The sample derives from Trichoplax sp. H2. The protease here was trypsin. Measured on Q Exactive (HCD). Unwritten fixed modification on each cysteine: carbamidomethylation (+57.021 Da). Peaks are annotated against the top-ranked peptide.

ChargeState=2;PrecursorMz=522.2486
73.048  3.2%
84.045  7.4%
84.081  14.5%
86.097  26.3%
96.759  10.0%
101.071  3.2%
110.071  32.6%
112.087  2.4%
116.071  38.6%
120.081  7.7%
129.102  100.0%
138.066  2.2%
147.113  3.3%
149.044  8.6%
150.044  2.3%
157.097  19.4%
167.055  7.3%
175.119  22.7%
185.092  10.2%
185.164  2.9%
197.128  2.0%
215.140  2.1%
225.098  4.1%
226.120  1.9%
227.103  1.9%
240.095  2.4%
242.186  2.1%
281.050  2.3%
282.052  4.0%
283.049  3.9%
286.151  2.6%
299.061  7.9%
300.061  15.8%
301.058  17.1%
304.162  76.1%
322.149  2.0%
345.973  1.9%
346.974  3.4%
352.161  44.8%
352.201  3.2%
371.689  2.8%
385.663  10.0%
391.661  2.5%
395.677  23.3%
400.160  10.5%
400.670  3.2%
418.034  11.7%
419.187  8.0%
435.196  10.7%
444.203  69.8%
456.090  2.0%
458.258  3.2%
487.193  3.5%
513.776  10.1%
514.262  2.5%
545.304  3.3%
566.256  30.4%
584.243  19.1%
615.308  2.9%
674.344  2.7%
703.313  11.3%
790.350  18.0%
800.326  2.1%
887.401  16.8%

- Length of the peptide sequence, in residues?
  Its length is 9 residues.

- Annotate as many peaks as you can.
  immonium E-H2O (84.045) | immonium H (110.071) | immonium R-NH3 (112.087) | immonium F (120.081) | a2 (129.102) | b2 (157.097) | y1 (175.119) | PS internal (185.092) | VP internal (197.128) | SH internal (225.098) | y2-H2O (286.151) | y2 (304.162) | PSH internal (322.149) | y5 2+ (352.161) | y6 2+ (395.677) | HFD internal (400.160) | y3 (419.187) | b8 2+ (435.196) | y7 2+ (444.203) | SHFD internal (487.193) | y4 (566.256) | PSHFD internal (584.243) | y5 (703.313) | y6 (790.350) | y7 (887.401)

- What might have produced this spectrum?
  {"GVPSHFDER": "near certain, 99%"}